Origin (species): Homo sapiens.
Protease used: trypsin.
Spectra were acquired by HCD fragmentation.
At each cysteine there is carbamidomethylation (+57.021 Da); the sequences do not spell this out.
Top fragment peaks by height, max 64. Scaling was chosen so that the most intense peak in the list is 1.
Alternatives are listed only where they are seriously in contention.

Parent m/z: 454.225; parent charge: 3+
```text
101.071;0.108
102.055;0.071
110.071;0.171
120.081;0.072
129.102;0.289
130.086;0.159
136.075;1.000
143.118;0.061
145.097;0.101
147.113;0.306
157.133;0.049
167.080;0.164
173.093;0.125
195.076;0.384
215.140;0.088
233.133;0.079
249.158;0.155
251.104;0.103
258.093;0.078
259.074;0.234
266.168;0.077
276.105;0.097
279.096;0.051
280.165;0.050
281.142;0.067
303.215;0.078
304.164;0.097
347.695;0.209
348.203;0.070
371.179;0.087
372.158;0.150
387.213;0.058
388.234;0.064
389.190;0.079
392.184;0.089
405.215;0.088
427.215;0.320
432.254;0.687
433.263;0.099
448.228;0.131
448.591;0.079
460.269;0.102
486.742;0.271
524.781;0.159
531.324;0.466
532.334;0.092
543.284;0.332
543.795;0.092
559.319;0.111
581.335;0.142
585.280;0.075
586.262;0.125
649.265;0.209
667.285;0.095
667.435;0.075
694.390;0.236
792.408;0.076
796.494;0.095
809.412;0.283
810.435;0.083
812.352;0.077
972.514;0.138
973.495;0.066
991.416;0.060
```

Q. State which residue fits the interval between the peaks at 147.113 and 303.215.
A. That is a gap of 156.102, so it matches arginine (R) (residue mass 156.101).

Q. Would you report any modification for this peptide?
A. Yes, it bears oxidation on M2.

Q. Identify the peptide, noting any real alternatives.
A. QM(ox)LYDYVERK [very high, 99%]

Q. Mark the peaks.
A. 147.11 [y1 +K]; 303.22 [y2 +R]; 432.25 [y3 +E]; 531.32 [y4 +V]; 266.17 [y4(2+)]; 694.39 [y5 +Y]; 347.70 [y5(2+)]; 809.41 [y6 +D]; 405.22 [y6(2+)]; 486.74 [y7(2+) +Y]; 543.28 [y8(2+) +L]; 276.11 [b2 +QM(ox)]; 389.19 [b3 +L]; 667.29 [b5 +YD]; 129.10 [y1-H2O]; 130.09 [y1-NH3]; 258.09 [b2-H2O]; 259.07 [b2-NH3]; 371.18 [b3-H2O]; 372.16 [b3-NH3]; 649.27 [b5-H2O]; 101.07 [a1]; 448.23 [p-H2O(3+)]; 251.10 [internal-YD-CO]; 279.10 [internal-YD]; 392.18 [internal-LYD]; 102.06 [imm E]; 136.08 [imm Y]

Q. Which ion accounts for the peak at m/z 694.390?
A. m/z 694.390 is identified as y5, representing the last 5 residues (YVERK), charge 1+.